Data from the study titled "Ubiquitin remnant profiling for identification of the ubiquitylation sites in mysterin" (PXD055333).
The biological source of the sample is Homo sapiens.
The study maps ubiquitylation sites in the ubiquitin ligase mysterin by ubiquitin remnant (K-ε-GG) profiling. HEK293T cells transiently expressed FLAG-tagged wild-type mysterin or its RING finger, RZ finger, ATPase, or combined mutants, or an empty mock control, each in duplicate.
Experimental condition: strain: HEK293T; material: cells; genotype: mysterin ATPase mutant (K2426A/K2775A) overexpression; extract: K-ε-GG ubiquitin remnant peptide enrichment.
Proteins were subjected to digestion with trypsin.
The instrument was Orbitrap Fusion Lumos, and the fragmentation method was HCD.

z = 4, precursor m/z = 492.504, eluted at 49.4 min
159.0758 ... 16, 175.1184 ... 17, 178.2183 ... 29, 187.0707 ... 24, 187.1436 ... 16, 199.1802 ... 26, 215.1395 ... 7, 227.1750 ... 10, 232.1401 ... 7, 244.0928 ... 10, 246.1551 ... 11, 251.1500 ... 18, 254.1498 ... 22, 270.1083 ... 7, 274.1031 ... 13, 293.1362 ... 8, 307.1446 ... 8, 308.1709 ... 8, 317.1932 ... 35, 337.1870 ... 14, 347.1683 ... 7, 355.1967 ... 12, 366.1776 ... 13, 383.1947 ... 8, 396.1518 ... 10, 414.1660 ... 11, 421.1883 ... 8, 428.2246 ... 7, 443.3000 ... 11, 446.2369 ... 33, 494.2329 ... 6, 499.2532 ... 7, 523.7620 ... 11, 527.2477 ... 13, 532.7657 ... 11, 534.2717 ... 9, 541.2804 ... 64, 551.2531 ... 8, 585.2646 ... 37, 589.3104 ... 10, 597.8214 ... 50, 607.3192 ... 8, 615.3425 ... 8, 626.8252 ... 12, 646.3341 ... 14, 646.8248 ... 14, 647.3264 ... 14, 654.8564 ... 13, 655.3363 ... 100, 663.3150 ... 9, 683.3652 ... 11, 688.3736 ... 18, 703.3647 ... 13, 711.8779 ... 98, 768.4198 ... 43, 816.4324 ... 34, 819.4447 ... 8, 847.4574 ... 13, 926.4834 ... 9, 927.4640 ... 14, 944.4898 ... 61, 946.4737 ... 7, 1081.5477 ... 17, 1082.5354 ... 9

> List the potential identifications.
SGEGTLLDLHQQK[GG]EAAR - 99%

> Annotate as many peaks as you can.
y1	175.12
y2	246.16
y3	317.19
y4	446.24
y5	688.37
y6	816.43
y7	944.49
y8	1081.55
y8^2	541.28
y9^2	597.82
y10^2	655.34
y11^2	711.88
y12^2	768.42
y14^2	847.46
b3	274.10
y4-H2O	428.22
y7-H2O	926.48
y7-NH3	927.46
y8-NH3^2	532.77
y9-NH3^2	589.31
y10-H2O^2	646.33
y10-NH3^2	646.82
y11-NH3^2	703.36
b5-H2O	414.17
b6-H2O	527.25
int GT	159.08
int GE	187.07
int TL-CO	187.14
int LL-CO	199.18
int TL	215.14
int LL	227.18
int GEG	244.09
int LH	251.15
int DLH	366.18
int DLHQ	494.23
y10-NH3^2 M+1	647.33

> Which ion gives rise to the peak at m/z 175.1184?
Peak at m/z 175.1184, assigned y1: the last residue (R), charge 1+.